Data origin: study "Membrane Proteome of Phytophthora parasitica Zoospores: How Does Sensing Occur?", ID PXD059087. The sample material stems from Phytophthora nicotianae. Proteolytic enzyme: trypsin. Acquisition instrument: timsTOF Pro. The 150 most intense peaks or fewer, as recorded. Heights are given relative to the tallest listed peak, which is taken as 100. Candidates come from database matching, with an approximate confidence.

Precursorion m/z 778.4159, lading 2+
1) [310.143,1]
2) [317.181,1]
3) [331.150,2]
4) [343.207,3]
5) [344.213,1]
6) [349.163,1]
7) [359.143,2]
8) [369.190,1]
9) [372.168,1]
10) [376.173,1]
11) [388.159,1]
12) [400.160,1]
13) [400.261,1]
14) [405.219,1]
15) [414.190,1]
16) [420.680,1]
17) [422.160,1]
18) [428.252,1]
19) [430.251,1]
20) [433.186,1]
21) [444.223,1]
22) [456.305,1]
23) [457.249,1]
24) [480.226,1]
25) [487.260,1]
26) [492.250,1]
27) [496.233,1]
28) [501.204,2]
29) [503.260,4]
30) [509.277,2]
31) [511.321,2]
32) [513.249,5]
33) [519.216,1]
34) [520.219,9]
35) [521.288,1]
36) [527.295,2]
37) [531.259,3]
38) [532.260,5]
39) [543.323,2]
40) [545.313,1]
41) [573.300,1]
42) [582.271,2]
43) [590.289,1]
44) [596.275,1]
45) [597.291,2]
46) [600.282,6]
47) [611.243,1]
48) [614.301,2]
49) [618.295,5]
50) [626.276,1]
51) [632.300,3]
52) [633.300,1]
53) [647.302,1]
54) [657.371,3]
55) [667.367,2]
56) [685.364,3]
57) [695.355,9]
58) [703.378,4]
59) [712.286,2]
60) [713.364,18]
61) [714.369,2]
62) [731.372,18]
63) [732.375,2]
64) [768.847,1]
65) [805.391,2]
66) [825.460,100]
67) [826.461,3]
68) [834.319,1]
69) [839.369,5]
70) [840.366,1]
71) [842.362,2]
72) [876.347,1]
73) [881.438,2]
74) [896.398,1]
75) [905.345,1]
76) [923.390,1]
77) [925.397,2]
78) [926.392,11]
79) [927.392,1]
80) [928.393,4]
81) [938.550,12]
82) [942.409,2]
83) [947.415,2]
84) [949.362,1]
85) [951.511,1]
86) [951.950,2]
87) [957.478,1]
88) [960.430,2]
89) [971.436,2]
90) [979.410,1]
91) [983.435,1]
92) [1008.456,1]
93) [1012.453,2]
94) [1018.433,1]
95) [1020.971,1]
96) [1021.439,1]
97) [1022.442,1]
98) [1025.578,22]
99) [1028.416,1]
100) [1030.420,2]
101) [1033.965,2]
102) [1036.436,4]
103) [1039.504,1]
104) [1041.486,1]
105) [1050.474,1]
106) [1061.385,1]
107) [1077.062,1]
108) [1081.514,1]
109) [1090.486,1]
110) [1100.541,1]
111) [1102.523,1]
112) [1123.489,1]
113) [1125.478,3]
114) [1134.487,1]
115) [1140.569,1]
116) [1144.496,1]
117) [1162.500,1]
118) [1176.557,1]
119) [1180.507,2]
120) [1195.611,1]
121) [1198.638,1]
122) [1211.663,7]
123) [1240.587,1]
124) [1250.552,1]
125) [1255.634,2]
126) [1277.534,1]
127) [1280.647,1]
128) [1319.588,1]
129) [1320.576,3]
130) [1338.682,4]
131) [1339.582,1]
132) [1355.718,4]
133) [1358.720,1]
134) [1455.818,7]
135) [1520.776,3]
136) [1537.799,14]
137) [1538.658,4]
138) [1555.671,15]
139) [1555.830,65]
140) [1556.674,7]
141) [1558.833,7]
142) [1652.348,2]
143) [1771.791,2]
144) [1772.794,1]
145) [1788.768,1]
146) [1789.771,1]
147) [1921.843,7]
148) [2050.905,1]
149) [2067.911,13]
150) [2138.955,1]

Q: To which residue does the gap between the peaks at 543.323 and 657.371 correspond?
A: The spacing of 114.048 matches asparagine (N), whose residue mass is 114.043.

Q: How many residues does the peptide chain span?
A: Peptide length = 15 residues.

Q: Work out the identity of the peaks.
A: y3 at 343.21 | y3 iso1 at 344.21 | a5 at 503.26 | b5-H2O at 513.25 | b5 at 531.26 | y5 at 543.32 | b6-H2O at 600.28 | b6 at 618.30 | y6 at 657.37 | a7 at 703.38 | b7-H2O at 713.36 | b7-H2O iso1 at 714.37 | b7 at 731.37 | b7 iso1 at 732.38 | y8 at 825.46 | y8 iso1 at 826.46 | b9-H2O at 881.44 | y9 at 938.55 | y10 at 1025.58 | b11 at 1100.54 | b12-H2O at 1195.61 | y11 at 1211.66 | y13-NH3 at 1338.68 | y13 at 1355.72 | precursor at 1555.83

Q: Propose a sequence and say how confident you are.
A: VTGSWSIPANSLPAR (confident)

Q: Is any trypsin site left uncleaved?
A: No missed cleavages.

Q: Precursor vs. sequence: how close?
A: The calculated m/z is 778.4150, so the error is +1.2 ppm.

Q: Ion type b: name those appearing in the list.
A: b5, b6, b7 and b11.